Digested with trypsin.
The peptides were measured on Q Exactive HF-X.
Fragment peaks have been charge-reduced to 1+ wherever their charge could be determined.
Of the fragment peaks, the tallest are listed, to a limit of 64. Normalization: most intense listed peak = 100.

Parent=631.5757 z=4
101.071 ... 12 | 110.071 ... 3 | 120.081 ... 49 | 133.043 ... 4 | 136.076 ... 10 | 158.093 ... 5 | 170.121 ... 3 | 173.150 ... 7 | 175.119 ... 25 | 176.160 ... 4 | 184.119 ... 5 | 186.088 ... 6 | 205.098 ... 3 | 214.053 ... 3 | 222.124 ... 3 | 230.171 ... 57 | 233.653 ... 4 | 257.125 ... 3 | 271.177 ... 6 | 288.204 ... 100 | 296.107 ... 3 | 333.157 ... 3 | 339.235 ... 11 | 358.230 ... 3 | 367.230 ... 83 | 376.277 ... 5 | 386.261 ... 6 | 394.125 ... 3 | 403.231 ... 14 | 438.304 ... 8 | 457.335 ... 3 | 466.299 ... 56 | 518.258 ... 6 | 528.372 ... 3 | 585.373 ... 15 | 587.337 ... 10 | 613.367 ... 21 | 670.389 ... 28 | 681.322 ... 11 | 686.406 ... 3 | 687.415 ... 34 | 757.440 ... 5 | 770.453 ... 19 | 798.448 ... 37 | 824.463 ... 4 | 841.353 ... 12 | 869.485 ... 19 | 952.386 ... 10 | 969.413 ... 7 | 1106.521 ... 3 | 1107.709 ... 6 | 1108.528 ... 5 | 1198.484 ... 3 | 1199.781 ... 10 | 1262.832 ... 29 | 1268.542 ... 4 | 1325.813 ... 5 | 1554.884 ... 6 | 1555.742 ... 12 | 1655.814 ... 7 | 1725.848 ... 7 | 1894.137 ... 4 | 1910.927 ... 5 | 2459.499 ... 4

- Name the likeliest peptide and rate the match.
  [TMT6plex]-HVFGQAVK[TMT6plex]NDQC[Carbamidomethyl]YDDIR
Probability: 0.99

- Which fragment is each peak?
  101.071 -> Q immonium, 110.071 -> H immonium, 120.081 -> F immonium, 133.043 -> C(cam) immonium, 136.076 -> Y immonium, 158.093 -> y1-NH3+, 175.119 -> y1+, 184.119 -> b1++, 186.088 -> int. GQ, 205.098 -> int. FG, 230.171 -> tag ion, 233.653 -> b2++, 257.125 -> int. GQA, 271.177 -> y2-NH3+, 288.204 -> y2+, 333.157 -> int. FGQ, 339.235 -> a1+, 367.230 -> b1+, 394.125 -> int. YDD, 403.231 -> y3+, 438.304 -> a2+, 457.335 -> int. VK[TMT6plex], 466.299 -> b2+, 518.258 -> y4+, 528.372 -> int. AVK[TMT6plex], 585.373 -> a3+, 587.337 -> int. K[TMT6plex]ND, 613.367 -> b3+, 670.389 -> b4+, 681.322 -> y5+, 686.406 -> int. VK[TMT6plex]ND, 770.453 -> a5+, 798.448 -> b5+, 841.353 -> y6+, 869.485 -> b6+, 952.386 -> y7-NH3+, 969.413 -> y7+, 1198.484 -> y9+, 1325.813 -> b8+, 1554.884 -> b10+, 1555.742 -> y10+, 1725.848 -> y12+, 1910.927 -> y14+

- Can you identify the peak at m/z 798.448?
  m/z 798.448 corresponds to b5+, i.e. the first 5 residues (HVFGQ), charge 1+.